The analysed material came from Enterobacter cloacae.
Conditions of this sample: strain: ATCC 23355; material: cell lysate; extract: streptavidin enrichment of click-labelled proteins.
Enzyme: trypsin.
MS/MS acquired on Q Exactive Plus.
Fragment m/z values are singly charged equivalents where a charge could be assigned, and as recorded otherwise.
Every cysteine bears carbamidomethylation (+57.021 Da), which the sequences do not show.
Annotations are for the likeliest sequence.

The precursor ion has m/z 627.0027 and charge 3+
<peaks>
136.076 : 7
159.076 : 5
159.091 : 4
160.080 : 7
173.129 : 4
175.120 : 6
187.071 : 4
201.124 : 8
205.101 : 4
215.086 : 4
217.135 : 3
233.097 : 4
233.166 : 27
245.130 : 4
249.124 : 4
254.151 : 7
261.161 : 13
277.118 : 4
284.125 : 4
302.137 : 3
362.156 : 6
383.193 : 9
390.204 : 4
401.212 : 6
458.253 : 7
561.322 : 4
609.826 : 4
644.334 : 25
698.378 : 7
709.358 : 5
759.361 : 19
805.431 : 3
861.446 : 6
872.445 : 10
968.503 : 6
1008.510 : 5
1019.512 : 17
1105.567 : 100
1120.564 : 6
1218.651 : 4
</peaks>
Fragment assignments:
m/z 175.120: y1 +R
m/z 561.322: y4 +LLC
m/z 698.378: y5 +H
m/z 861.446: y6 +Y
m/z 1008.510: y7 +F
m/z 1105.567: y8 +P
m/z 1218.651: y9 +I
m/z 609.826: y9++
m/z 261.161: b2 +LF
m/z 390.204: b3 +E
m/z 233.166: a2
m/z 173.129: TV-CO internal
m/z 201.124: TV internal
m/z 217.135: PF-CO internal
m/z 245.130: PF internal
m/z 249.124: FE-CO internal
m/z 277.118: FE internal
m/z 284.125: EAT-H2O internal
m/z 302.137: EAT internal
m/z 136.076: immonium Y
Proposed sequence: LFEATVIPFYHLLCR
Estimated probability: 99%
Calculated monoisotopic mass: 1877.9862 Da; Mass error: +0.0 ppm; Bond coverage: 9 of 14; Order taken from the database: L1-F2, A4-V6, L12-C14